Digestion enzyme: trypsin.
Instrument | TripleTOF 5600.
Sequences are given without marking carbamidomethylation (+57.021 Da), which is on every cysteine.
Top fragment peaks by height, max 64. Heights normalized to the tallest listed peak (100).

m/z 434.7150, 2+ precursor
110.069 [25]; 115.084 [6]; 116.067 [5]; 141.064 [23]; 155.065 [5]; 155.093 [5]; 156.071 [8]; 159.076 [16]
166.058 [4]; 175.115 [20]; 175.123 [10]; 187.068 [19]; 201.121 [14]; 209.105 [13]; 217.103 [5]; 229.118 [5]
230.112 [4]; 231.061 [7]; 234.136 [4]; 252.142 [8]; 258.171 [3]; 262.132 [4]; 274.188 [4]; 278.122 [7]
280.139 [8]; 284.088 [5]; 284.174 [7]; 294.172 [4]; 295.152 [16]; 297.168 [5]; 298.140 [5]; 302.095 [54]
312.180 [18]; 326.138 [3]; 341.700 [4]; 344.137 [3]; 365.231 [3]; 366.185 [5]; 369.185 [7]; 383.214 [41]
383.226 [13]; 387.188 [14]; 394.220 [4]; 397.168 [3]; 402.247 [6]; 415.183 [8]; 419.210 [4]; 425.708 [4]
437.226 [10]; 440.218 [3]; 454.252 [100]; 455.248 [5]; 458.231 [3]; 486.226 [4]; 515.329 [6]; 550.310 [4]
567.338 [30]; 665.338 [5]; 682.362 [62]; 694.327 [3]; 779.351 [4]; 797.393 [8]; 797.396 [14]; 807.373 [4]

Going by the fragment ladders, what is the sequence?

Neutral precursor mass: 867.415 Da, from m/z 434.7150 at charge 2+.

y ladder from the C-terminus, baseline water + proton = 19.018:
y2 312.180: +293.162 = possibly H + R
y3 383.214: +71.034 = A
y4 454.252: +71.038 = A
y5 567.338: +113.086 = L/I
y6 682.362: +115.024 = D
y7 797.393: +115.031 = D
From: last y ion; to: whole peptide (MH+); difference: 71.03 = A

b ladder, starting at 1.007 for a proton, read from the N-terminus:
b? 187.068: +186.061 = possibly W, or A + D, or E + G
b? 302.095: +115.027 = D
b? 415.183: +113.088 = L/I
b? 486.226: +71.043 = A
b? 694.327: +208.101 = possibly A + H
Interval from the last b ion to the full peptide (MH+ less H2O): 156.09 = R

Between the cleavages of b 694.327 and y 312.180, by the precursor mass: 137.08 = H

The peptide matched here is ADDLAAHR; its mass is calculated as 867.420 Da. The steps do not tell L from I, so the letters chosen there are not shown by the ladders.

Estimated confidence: very high, 99%
Fragment annotation: 454.252: y4 | 682.362: y6 | 302.095: b3 | 383.214: y3 | 567.338: y5 | 110.069: immonium H | 187.068: b2 | 312.180: y2 | 159.076: a2 | 295.152: y2-NH3 | 387.188: a4 | 209.105: internal AH | 437.226: y4-NH3 | 280.139: internal AAH | 797.393: y7 | 415.183: b4 | 284.174: y5^2+ | 231.061: internal DD | 366.185: y3-NH3 | 229.118: internal DL | 284.088: b3-H2O | 665.338: y6-NH3 | 550.310: y5-NH3 | 486.226: b5 | 425.708: parent-H2O^2+ | 397.168: b4-H2O | 694.327: b7